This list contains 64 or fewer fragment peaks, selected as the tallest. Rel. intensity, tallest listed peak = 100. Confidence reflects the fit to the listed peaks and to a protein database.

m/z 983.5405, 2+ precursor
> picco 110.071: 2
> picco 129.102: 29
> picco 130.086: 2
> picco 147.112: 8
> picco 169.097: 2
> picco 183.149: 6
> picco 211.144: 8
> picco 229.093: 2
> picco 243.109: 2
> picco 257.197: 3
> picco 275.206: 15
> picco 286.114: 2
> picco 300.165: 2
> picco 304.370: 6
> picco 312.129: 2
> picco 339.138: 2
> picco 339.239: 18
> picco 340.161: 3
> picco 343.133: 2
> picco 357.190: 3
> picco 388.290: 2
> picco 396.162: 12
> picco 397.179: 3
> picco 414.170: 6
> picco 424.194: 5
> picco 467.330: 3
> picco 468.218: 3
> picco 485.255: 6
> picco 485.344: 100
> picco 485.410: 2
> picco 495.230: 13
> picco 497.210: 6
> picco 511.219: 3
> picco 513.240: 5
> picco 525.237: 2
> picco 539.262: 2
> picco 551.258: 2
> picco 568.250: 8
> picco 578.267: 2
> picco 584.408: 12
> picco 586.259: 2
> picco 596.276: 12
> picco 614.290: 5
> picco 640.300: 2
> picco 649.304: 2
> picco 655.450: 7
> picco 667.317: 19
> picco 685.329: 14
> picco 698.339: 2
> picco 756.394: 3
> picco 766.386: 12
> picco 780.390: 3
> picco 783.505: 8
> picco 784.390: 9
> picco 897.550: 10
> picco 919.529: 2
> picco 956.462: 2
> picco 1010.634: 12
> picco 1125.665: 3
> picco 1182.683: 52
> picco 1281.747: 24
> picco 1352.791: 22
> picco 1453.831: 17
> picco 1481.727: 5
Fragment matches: y1 +K = 147.112, y2 +K = 275.206, y3 +L = 388.290, y4 +P = 485.344, y5 +V = 584.408, y6 +A = 655.450, y8 +GA = 783.505, y9 +N = 897.550, y10 +I = 1010.634, y11 +D = 1125.665, y12 +G = 1182.683, y13 +V = 1281.747, y14 +A = 1352.791, b9 = 614.290, b10 +A = 685.329, b11 +V = 784.390, b19 = 1481.727, y1-18 = 129.102, y1-17 = 130.086, y2-18 = 257.197, y4-18 = 467.330, b9-18 = 596.276, b10-18 = 667.317, b11-18 = 766.386, a11 = 756.394, int(PL-28) = 183.149, int(PL) = 211.144, int(GGGG) = 229.093, int(NGA) = 243.109, int(PLK) = 339.239
Sequence: LGGGGGGASAVGDINGAAVPLKK
How sure: high
Alternative assignments: none
Molecular formula: C84H144N26O28; Theoretical neutral mass: 1965.0643 Da; Error: +1.1 ppm; Intensity explained: 76%; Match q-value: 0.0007; Order not shown by the fragments: L1-S9, G16-A17

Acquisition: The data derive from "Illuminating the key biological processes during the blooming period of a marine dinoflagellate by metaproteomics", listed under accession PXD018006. The material is from Prorocentrum donghaiense. Sample conditions: material: cells (field phytoplankton); setting: coastal sea, dinoflagellate bloom area; extract: tryptic peptides, high-pH reversed-phase fraction. Digested with trypsin. Which instrument and fragmentation? Q Exactive HF and HCD.